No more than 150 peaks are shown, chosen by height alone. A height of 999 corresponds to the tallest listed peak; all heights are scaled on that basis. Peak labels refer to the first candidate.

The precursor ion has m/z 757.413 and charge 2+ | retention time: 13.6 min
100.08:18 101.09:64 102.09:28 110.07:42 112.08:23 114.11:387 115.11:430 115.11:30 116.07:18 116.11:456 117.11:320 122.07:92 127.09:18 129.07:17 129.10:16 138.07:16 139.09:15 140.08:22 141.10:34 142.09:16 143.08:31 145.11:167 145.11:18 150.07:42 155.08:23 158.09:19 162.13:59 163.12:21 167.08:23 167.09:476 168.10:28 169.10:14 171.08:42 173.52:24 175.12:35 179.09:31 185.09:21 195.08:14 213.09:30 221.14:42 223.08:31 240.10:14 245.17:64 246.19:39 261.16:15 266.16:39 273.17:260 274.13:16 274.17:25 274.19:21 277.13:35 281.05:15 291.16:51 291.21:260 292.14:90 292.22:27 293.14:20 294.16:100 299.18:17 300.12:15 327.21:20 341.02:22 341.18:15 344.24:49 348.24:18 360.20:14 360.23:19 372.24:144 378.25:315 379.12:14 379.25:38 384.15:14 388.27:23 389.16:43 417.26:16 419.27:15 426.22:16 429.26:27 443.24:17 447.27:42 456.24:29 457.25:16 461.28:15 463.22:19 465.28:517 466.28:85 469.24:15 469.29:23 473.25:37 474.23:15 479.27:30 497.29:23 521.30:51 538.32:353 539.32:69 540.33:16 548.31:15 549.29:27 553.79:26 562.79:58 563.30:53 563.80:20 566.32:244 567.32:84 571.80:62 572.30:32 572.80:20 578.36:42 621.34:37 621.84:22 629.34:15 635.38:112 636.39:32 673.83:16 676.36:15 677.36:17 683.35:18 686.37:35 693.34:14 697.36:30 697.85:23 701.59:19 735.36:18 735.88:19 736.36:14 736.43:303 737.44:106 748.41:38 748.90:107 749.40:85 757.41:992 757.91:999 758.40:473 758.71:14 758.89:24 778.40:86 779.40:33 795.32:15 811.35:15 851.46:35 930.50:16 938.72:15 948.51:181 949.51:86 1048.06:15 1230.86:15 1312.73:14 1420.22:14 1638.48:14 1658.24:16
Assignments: 291.21 is y1 +K[+144.1021], 378.25 is y2 +S, 465.28 is y3 +S, 578.36 is y4 +I, 635.38 is y5 +G, 736.43 is y6 +T, 851.46 is y7 +D, 948.51 is y8 +P, 571.80 is y9++ +H[+57.0215], 621.34 is y10++ +V, 273.17 is b1 +[+144.1021]-Q, 372.24 is b2 +V, 566.32 is b3 +H[+57.0215], 778.40 is b5 +PD, 274.19 is y1-NH3, 360.23 is y2-H2O, 447.27 is y3-H2O, 930.50 is y8-H2O, 562.79 is y9-H2O++, 548.31 is b3-H2O, 549.29 is b3-NH3, 245.17 is a1, 344.24 is a2, 538.32 is a3, 748.41 is precursor-H2O++, 748.90 is precursor-NH3++, 185.09 is internal-PD-CO, 213.09 is internal-PD, 266.16 is internal-VH[+57.0215]-CO, 292.14 is internal-H[+57.0215]P, 294.16 is internal-VH[+57.0215], 110.07 is H immonium, 145.11 is cleaved tag, 114.11 is reporter, 115.11 is reporter, 115.11 is reporter, 116.11 is reporter, 117.11 is reporter, 274.17 is b1 13C, 292.22 is y1 13C, 293.14 is internal-H[+57.0215]P 13C, 379.25 is y2 13C, 466.28 is y3 13C, 539.32 is a3 13C, 540.33 is a3 13C2, 563.30 is y9-H2O++ 13C, 563.80 is y9-H2O++ 13C2, 567.32 is b3 13C, 572.30 is y9++ 13C, 572.80 is y9++ 13C2, 621.84 is y10++ 13C, 636.39 is y5 13C, 737.44 is y6 13C, 749.40 is precursor-NH3++ 13C, 779.40 is b5 13C, 949.51 is y8 13C
Leading candidate: [+144.1021]-QVH[+57.0215]PDTGISSK[+144.1021]
Confidence: probable, 90%
Elemental formula: C59[13C]6H108N18[15N]2O21 | Theoretical neutral mass: 1512.8140 Da | Explained intensity: 56% | Bonds covered: 10 of 10 | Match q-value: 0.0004 | Residues the ladder does not order: none

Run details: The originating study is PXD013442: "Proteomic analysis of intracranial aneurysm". Source species: Homo sapiens. Recorded for this sample: material: brain vessel tissue; groups in itraq mix: control and three intracranial aneurysm subgroups (pooled). Protease for the digest: trypsin. Precursors were fragmented using HCD; instrument: LTQ Orbitrap.